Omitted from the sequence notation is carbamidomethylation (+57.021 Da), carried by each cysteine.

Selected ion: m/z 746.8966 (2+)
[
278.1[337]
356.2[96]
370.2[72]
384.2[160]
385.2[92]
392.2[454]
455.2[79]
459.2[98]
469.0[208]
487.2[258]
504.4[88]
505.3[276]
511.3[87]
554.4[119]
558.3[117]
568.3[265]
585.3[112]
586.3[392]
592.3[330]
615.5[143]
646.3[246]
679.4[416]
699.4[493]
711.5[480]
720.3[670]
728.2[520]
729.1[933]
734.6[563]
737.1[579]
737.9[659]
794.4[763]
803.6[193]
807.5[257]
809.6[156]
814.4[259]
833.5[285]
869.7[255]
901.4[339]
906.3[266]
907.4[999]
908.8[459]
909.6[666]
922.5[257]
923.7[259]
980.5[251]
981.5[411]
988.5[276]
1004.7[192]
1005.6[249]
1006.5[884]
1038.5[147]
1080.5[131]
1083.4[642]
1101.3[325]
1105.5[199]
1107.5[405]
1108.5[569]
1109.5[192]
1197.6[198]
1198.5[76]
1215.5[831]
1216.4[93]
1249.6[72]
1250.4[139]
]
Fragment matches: 278.1 is y2 | 392.2 is y3 | 505.3 is y4 | 592.3 is y5 | 679.4 is y6 | 794.4 is y7 | 907.4 is y8 | 1006.5 is y9 | 1105.5 is y10 | 646.3 is y11 2+ | 487.2 is b5 | 586.3 is b6 | 699.4 is b7 | 814.4 is b8 | 901.4 is b9 | 1215.5 is b12 | 370.2 is b4-H2O | 568.3 is b6-H2O | 1083.4 is b11-H2O | 1197.6 is b12-H2O | 459.2 is a5 | 558.3 is a6 | 988.5 is y9-H2O or b10 | 737.9 is p-H2O 2+ | 1216.4 is b12 M+1
Likeliest peptide: GGSWVVIDSSINPR[Label:13C(6)] [firm]
Modified residues: a heavy SILAC label on R14; Chemical formula: C59[13C]6H103N19O21; Calculated monoisotopic mass: 1491.7777 Da; Cleavages seen: 10 of 13; Protein: Acetyl-CoA carboxylase 1 (ACACA, Q13085); Protein's organism: Homo sapiens; Measured neutral mass: 1491.779 Da; Residues whose order the peaks leave open: G1-S3, P13-R14

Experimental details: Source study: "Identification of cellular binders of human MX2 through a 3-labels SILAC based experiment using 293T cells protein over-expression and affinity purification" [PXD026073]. The sample was sourced from Homo sapiens. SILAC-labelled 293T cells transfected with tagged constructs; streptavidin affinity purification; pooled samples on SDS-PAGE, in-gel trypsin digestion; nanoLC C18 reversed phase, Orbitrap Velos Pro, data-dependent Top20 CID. Experimental condition: strain: 293T; material: cell lysate; extract: streptavidin affinity purification. The digesting enzyme was trypsin. Tandem mass spectra were obtained on LTQ Orbitrap Velos. Expect fragment mass errors of up to 0.5 m/z.